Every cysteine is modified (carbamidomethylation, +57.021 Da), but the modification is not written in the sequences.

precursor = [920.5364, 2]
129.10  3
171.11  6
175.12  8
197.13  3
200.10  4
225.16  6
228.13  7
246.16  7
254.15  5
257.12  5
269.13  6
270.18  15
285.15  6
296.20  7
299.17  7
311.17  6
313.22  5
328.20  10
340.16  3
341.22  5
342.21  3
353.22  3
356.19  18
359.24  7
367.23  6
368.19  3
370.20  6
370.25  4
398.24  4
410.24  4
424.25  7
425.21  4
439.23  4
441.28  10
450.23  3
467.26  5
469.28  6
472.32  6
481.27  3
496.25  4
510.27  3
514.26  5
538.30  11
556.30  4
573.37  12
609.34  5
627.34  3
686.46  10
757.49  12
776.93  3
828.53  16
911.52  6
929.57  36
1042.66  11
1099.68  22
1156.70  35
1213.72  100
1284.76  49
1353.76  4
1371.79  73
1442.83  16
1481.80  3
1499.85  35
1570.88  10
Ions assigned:
m/z 175.12: y(1)
m/z 246.16: y(2)
m/z 359.24: y(3)
m/z 472.32: y(4)
m/z 573.37: y(5)
m/z 686.46: y(6)
m/z 757.49: y(7)
m/z 828.53: y(8)
m/z 929.57: y(9)
m/z 1042.66: y(10)
m/z 1099.68: y(11)
m/z 1156.70: y(12)
m/z 1213.72: y(13)
m/z 1284.76: y(14)
m/z 1371.79: y(15)
m/z 1442.83: y(16)
m/z 1499.85: y(17)
m/z 1570.88: y(18)
m/z 171.11: b(2)
m/z 270.18: b(3)
m/z 341.22: b(4)
m/z 398.24: b(5)
m/z 469.28: b(6)
m/z 556.30: b(7)
m/z 627.34: b(8)
m/z 342.21: y(3)-NH3
m/z 538.30: b(7)-H2O
m/z 609.34: b(8)-H2O
m/z 313.22: a(4)
m/z 441.28: a(6)
m/z 911.52: precursor-H2O^2
m/z 200.10: internal AGA
m/z 228.13: internal GVA
m/z 285.15: internal GVAG
m/z 299.17: internal VAGA
Rank 1: IGVAGASAGGGLTAALTLLAR - 99%
Elemental formula: C80H142N24O25 | Calculated mass: 1839.0578 Da | Protein: Carboxylesterase (BATR1942_06670, A0ABN3ZDQ0) | Position in protein: 150-170

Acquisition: In terms of species, the sample is from Bacillus atrophaeus ATCC 9372. Sample conditions: strain: ATCC 9372; material: spores; extract: SDS-PAGE single band, trypsin digest. The digest was prepared with trypsin. Acquisition was done on Q Exactive HF.